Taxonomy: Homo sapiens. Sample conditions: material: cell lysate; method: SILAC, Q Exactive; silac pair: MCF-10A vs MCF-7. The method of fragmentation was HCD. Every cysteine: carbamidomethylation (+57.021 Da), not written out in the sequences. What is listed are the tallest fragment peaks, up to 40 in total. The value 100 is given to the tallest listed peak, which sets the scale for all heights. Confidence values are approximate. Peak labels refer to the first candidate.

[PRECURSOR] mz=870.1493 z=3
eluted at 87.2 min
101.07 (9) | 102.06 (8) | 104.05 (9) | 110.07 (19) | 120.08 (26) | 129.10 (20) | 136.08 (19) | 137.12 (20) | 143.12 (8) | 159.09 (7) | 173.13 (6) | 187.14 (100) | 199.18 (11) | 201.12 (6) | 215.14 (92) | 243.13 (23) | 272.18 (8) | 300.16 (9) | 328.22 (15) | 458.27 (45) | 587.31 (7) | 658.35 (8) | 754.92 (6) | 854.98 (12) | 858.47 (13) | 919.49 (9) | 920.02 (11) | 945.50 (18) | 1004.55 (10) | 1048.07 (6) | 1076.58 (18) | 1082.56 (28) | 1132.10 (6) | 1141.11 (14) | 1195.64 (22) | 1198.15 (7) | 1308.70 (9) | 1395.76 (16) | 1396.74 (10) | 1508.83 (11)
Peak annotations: 458.27 = y4 | 587.31 = y5 +E | 858.47 = y8 +SLA | 945.50 = y9 +S | 1082.56 = y10 +H | 1195.64 = y11 +I | 1308.70 = y12 +I | 1395.76 = y13 +S | 1508.83 = y14 +I | 754.92 = y14²⁺ | 854.98 = y16²⁺ +SI | 1004.55 = y19²⁺ +GLE | 1048.07 = y20²⁺ +S | 1076.58 = y21²⁺ +G | 1141.11 = y22²⁺ +E | 215.14 = b2 +TL | 328.22 = b3 +L | 658.35 = b7 | 919.49 = b18²⁺ | 1132.10 = y22-H2O²⁺ | 187.14 = a2 | 173.13 = internal SI-CO | 201.12 = internal SI | 243.13 = internal LE | 300.16 = internal LEG | 102.06 = immonium E | 110.07 = immonium H
Plausible peptides:
  TLLEGSGLESIISIIHSSLAEPRVS (confidence 99%)
Elemental formula: C114H194N30O39
Precursor error: +5.4 ppm
Protein match: Fatty acid synthase (FASN, P49327)
Protein positions: 2483-2507
Protein's organism: Homo sapiens
Measured neutral mass: 2607.426 Da
Order not shown by the fragments: T1-L2, L8-E9, S10-I11, L19-A20, P22-S25